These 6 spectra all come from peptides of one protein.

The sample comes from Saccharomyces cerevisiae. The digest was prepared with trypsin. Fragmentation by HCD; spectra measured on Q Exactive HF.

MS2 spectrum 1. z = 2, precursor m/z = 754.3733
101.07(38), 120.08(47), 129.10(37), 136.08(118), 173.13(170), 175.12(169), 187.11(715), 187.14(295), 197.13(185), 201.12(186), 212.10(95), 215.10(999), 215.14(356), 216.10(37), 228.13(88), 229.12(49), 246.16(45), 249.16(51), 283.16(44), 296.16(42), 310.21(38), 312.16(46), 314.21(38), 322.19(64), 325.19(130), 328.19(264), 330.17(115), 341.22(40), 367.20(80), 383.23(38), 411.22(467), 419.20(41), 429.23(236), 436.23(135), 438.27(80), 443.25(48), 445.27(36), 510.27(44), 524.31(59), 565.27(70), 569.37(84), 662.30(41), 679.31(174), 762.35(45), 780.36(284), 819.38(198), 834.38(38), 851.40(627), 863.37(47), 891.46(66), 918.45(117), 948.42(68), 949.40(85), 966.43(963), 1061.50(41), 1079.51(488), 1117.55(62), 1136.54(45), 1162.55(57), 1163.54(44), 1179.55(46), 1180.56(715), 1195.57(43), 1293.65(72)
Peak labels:
175.12	y1 +R
322.19	y2 +F
436.23	y3 +N
565.27	y4 +E
679.31	y5 +N
780.36	y6 +T
851.40	y7 +A
966.43	y8 +D
1079.51	y9 +L
1180.56	y10 +T
1293.65	y11 +I
215.10	b2 +DV
328.19	b3 +I
429.23	b4 +T
419.20	y3-NH3
762.35	y6-H2O
834.38	y7-NH3
948.42	y8-H2O
949.40	y8-NH3
1061.50	y9-H2O
1162.55	y10-H2O
1163.54	y10-NH3
411.22	b4-H2O
524.31	b5-H2O
187.11	a2
187.14	internal-IT-CO
197.13	internal-IT-H2O
201.12	internal-LD-CO
215.14	internal-IT
229.12	internal-LD
312.16	internal-TLD-H2O
314.21	internal-VIT
330.17	internal-TLD
443.25	internal-ITLD
120.08	imm F
216.10	b2 iso1
Likeliest peptide: DVITLDATNENFR [high, 99%]

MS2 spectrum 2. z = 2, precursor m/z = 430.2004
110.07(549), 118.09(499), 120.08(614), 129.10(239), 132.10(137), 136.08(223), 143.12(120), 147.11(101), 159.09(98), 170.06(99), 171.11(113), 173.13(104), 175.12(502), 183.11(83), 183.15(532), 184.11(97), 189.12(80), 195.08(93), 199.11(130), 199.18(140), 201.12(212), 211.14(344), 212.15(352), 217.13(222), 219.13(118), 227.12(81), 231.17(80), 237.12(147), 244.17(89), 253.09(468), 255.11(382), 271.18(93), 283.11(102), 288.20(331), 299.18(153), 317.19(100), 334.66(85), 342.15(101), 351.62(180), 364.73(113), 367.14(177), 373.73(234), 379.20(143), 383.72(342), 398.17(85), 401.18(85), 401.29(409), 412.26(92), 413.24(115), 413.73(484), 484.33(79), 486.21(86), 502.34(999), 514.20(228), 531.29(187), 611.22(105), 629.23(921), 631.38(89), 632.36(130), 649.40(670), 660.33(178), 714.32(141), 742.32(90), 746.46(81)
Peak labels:
118.09	y1 +V
231.17	y2 +L
253.09	b2 +HD
367.14	b4 +GG
514.20	b5 +F
629.23	b6 +D
742.32	b7 +L
611.22	b6-H2O
486.21	a5
714.32	a7
110.07	imm H
120.08	imm F
Likeliest peptide: HDGGFDLV [high, 98%]

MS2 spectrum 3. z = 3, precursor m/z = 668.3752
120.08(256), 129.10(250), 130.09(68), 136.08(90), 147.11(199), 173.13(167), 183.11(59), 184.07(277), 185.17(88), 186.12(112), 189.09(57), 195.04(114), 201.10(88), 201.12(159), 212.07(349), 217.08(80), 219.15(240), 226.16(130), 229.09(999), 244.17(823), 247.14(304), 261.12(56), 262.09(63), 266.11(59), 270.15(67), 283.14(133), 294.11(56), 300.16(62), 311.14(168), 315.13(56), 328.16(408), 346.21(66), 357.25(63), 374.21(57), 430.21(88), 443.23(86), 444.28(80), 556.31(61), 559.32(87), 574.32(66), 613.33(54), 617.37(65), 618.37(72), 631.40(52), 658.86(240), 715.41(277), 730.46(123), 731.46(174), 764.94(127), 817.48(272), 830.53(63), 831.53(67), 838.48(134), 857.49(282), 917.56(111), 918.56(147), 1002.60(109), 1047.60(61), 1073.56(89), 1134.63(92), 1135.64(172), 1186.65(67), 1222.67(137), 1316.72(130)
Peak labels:
147.11	y1 +K
244.17	y2 +P
357.25	y3 +L
444.28	y4 +S
817.48	y7 +PYI
1002.60	y9 +GK
1316.72	y12 +GEQ
658.86	y12++
715.41	y13++ +I
764.94	y14++ +V
838.48	y15++ +F
559.32	y15+++
229.09	b2 +NN
328.16	b3 +V
129.10	y1-H2O
130.09	y1-NH3
226.16	y2-H2O
212.07	b2-NH3
311.14	b3-NH3
201.10	a2
173.13	internal-IS-CO
183.11	internal-IS-H2O
186.12	internal-GK
201.12	internal-IS
219.15	internal-VF-CO
247.14	internal-VF
261.12	internal-PY
315.13	internal-GEQ
346.21	internal-VFV
374.21	internal-PYI
443.23	internal-EQGK
120.08	imm F
136.08	imm Y
Likeliest peptide: NNVFVIGEQGKPYISLPK [fairly high, 90%]

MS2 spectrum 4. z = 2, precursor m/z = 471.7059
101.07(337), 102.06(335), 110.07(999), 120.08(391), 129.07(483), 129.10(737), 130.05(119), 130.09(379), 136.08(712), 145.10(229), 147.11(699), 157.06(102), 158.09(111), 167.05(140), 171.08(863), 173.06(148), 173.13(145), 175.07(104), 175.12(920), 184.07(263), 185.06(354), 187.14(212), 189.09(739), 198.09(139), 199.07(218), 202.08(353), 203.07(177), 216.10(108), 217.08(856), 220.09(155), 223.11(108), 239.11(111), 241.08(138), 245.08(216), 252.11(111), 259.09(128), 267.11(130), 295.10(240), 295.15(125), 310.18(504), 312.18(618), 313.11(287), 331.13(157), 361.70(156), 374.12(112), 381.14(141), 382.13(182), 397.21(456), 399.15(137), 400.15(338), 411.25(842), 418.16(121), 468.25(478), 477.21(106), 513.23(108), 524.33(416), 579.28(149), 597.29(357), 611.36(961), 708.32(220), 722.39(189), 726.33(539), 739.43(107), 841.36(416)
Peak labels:
147.11	y1 +K
310.18	y2 +Y
397.21	y3 +S
468.25	y4 +A
597.29	y5 +E
726.33	y6 +E
841.36	y7 +D
217.08	b2 +TD
129.10	y1-H2O
130.09	y1-NH3
579.28	y5-H2O
708.32	y6-H2O
199.07	b2-H2O
189.09	a2
374.12	internal-DEE
102.06	imm E
136.08	imm Y
Likeliest peptide: TDEEASYK [high, 99%]

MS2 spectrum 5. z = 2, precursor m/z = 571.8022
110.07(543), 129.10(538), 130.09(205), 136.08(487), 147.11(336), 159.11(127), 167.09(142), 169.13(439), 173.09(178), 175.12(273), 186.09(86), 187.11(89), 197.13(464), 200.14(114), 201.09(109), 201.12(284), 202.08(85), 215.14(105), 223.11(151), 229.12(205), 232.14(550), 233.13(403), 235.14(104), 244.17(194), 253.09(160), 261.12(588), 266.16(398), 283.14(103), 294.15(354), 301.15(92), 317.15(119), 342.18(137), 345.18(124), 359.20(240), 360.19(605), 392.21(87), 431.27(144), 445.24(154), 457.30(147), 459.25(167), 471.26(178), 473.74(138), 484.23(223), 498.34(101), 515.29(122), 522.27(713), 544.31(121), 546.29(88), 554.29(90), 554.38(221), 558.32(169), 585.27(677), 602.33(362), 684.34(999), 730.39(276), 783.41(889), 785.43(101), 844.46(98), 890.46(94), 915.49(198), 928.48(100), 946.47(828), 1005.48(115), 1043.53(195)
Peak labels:
175.12	y1 +R
232.14	y2 +G
484.23	y4 +HD
585.27	y5 +T
684.34	y6 +V
783.41	y7 +V
392.21	y7++
946.47	y8 +Y
473.74	y8++
1043.53	y9 +P
522.27	y9++
197.13	b2 +VP
360.19	b3 +Y
558.32	b5 +VV
342.18	b3-H2O
169.13	a2
201.12	internal-VT
233.13	internal-PY-CO
253.09	internal-HD
261.12	internal-PY
110.07	imm H
136.08	imm Y
Likeliest peptide: VPYVVTHDGR [high, 99%]

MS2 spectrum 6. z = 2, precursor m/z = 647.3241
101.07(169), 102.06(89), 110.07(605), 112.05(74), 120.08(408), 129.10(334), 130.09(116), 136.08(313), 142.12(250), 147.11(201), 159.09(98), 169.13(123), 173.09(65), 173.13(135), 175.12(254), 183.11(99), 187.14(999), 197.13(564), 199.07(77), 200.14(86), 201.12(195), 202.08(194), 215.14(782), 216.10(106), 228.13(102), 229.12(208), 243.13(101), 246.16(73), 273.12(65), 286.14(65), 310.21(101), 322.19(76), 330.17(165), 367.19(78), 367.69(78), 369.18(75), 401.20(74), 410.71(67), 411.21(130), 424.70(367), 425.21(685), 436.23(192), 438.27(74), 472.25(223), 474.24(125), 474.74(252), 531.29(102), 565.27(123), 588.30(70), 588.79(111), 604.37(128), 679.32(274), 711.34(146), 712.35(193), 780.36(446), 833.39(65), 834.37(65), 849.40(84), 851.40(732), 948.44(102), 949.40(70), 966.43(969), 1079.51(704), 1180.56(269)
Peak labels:
175.12	y1 +R
322.19	y2 +F
436.23	y3 +N
565.27	y4 +E
679.32	y5 +N
780.36	y6 +T
851.40	y7 +A
966.43	y8 +D
1079.51	y9 +L
1180.56	y10 +T
215.14	b2 +IT
833.39	y7-H2O
834.37	y7-NH3
949.40	y8-NH3
197.13	b2-H2O
310.21	b3-H2O
712.35	b7-NH3
187.14	a2
173.09	internal-AT
201.12	internal-LD-CO
216.10	internal-TN
229.12	internal-LD
330.17	internal-TLD
401.20	internal-TLDA
102.06	imm E
120.08	imm F
Likeliest peptide: ITLDATNENFR [high, 99%]

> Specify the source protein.
Small ribosomal subunit protein eS4B (RPS4B, P0CX36).

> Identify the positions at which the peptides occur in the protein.
DVITLDATNENFR (88-100), ITLDATNENFR (90-100), TDEEASYK (115-122), VPYVVTHDGR (136-145), HDGGFDLV (201-208), NNVFVIGEQGKPYISLPK (223-240).

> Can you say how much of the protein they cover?
Coverage 22% (57/261 residues).